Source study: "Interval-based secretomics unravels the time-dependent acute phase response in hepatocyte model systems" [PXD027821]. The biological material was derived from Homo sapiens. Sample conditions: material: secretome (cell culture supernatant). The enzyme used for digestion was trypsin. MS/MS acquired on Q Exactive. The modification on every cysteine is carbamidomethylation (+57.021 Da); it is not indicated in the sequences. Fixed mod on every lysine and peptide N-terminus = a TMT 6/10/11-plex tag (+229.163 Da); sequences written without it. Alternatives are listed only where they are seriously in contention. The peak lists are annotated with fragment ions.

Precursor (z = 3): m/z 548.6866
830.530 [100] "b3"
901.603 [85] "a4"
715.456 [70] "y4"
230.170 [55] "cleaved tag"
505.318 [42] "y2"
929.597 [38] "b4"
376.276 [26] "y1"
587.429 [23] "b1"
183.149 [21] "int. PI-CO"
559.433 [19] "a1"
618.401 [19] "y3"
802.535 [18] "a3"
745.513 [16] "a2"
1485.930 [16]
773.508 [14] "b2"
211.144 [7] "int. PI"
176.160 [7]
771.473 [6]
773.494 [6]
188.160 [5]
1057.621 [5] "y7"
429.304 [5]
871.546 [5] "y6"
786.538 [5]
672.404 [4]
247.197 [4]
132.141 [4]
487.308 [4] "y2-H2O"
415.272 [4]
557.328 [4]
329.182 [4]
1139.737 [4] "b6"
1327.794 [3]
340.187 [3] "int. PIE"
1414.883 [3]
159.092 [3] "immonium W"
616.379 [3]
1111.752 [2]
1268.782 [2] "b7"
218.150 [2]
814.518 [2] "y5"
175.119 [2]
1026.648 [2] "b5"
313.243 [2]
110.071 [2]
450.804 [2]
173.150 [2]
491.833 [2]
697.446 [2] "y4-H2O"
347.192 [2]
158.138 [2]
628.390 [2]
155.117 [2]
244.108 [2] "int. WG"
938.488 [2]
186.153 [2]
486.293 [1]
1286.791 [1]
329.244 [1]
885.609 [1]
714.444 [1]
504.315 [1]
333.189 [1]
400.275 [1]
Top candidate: KWGVPIEK - 0.99
Modified residues: only the fixed ones
Molecular formula: C70[13C]12H133N14[15N]3O17
Calculated mass: 1643.0379 Da
Precursor mass error: +0.0 ppm
Intensity explained: 83%
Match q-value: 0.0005
Protein's organism: Homo sapiens
Measured neutral mass: 1643.038 Da